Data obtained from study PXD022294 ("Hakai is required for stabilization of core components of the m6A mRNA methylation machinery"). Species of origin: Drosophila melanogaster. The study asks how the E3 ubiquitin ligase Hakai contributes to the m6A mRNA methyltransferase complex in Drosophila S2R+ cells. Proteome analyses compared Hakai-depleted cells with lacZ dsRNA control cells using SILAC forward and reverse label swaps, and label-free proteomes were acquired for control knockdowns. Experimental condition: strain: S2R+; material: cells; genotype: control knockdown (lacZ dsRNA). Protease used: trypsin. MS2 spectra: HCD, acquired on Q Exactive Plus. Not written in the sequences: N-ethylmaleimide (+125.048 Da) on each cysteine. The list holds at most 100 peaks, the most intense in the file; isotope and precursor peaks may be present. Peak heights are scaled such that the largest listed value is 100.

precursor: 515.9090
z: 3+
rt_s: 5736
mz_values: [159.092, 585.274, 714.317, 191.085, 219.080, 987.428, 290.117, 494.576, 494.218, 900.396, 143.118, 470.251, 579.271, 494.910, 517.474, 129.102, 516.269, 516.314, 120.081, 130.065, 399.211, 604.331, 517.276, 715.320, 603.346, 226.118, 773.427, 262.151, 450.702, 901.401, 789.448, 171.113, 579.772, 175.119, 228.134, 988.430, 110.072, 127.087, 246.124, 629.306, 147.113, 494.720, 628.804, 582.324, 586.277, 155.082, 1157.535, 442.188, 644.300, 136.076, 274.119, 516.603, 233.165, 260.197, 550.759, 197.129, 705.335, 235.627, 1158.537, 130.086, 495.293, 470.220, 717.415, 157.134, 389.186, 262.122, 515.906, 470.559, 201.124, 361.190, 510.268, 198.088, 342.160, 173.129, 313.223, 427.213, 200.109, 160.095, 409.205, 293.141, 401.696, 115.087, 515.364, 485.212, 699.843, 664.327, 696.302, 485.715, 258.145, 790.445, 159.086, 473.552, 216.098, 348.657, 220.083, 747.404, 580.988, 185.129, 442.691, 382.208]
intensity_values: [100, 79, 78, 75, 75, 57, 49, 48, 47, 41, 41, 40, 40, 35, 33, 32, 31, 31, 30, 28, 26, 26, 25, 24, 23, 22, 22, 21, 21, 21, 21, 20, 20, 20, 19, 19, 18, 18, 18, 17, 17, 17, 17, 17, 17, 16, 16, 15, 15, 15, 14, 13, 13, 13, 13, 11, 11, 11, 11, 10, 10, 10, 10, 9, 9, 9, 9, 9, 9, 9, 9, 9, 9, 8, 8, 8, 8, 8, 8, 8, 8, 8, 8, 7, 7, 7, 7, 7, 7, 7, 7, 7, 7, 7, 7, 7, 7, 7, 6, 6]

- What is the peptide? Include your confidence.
  M(+15.99)AAVGLSWEDAHSR [0.99]

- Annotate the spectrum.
  110.072 H immonium, 143.118 internal AV-CO, 155.082 b_2-CH4SO, 159.092 W immonium, 160.095 W immonium isotope, 171.113 internal AV, 173.129 internal LS-CO, 175.119 y_1, 191.085 a_2, 200.109 y_3++, 201.124 internal LS, 219.080 b_2, 220.083 b_2 isotope, 226.118 b_3-CH4SO, 228.134 internal AVG, 235.627 y_4++, 246.124 internal SW-CO, 258.145 internal GLS, 262.122 a_3, 262.151 y_2, 274.119 internal SW, 290.117 b_3, 293.141 y_5++, 348.657 y_6-H2O++, 361.190 a_4, 382.208 b_5-CH4SO, 389.186 b_4, 399.211 y_3, 442.188 y_7-NH3++, 442.691 y_7-NH3++ isotope, 450.702 y_7++, 470.251 y_4, 485.212 y_8-H2O++, 485.715 y_8-H2O++ isotope, 494.218 y_8++, 494.576 precursor-CH4SO+++, 494.720 y_8++ isotope, 494.910 precursor-CH4SO+++ isotope, 495.293 b_6-CH4SO, 515.906 precursor+++, 550.759 y_9++, 579.271 y_10++, 579.772 y_10++ isotope, 582.324 b_7-CH4SO, 585.274 y_5, 586.277 y_5 isotope, 628.804 y_11++, 629.306 y_11++ isotope, 664.327 y_12++, 696.302 y_6-H2O, 699.843 y_13++, 714.317 y_6, 715.320 y_6 isotope, 900.396 y_7, 901.401 y_7 isotope, 987.428 y_8, 988.430 y_8 isotope, 1157.535 y_10, 1158.537 y_10 isotope

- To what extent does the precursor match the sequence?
  From the calculated m/z, 515.9087, an error of +0.6 ppm follows.

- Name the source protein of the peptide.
  Fatty acid synthase (FASN1, B7Z001), residues 760 to 773; it is shared, with other genes numbering 1.